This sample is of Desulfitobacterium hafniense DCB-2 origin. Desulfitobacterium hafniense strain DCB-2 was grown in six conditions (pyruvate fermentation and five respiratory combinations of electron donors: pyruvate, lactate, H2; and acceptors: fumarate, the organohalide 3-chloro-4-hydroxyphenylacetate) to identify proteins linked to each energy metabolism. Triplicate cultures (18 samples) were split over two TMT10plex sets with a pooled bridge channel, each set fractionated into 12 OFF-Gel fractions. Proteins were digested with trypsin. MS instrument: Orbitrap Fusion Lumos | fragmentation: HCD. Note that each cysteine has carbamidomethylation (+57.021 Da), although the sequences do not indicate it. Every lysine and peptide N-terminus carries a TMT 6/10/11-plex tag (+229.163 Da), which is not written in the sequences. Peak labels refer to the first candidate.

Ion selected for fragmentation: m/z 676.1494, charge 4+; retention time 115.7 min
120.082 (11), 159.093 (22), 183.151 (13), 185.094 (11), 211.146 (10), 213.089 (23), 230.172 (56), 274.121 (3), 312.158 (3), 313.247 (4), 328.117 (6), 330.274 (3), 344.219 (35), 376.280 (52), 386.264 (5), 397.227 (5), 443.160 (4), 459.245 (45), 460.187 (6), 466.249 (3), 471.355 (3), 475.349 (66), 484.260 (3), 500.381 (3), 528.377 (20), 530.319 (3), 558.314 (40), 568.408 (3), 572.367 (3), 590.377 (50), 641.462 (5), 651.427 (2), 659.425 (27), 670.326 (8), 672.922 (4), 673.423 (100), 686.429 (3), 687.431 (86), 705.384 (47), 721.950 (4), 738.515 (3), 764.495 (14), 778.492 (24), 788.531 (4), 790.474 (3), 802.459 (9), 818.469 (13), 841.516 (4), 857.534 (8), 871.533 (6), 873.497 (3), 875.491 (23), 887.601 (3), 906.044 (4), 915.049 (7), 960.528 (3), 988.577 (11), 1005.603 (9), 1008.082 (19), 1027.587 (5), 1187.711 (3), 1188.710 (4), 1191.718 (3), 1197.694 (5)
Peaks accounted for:
376.280: y1
475.349: y2
590.377: y3
687.431: y4
802.459: y5
873.497: y6
960.528: y7
344.219: b1
459.245: b2
558.314: b3
705.384: b4
818.469: b5
875.491: b6
988.577: b7
673.423: b8++
721.950: b9++
778.492: b10++
871.533: b11++
915.049: b12++
1008.082: b14++
572.367: y3-H2O
906.044: b12-H2O++
530.319: a3
790.474: a5
183.151: internal PL-CO
185.094: internal DP-CO
211.146: internal PL
213.089: internal DP
274.121: internal WS
312.158: internal PDV
328.117: internal DPD
397.227: internal PLW
460.187: internal WSAD
471.355: internal LK
484.260: internal PLWS
528.377: internal GLK
568.408: internal LKP
641.462: internal LGLK
670.326: internal PLWSAD
120.082: imm. F
159.093: imm. W
230.172: cleaved tag
Possible sequences:
  NDVFLGLKPLWSADPDVK (confidence 0.99)
Mods: only the fixed ones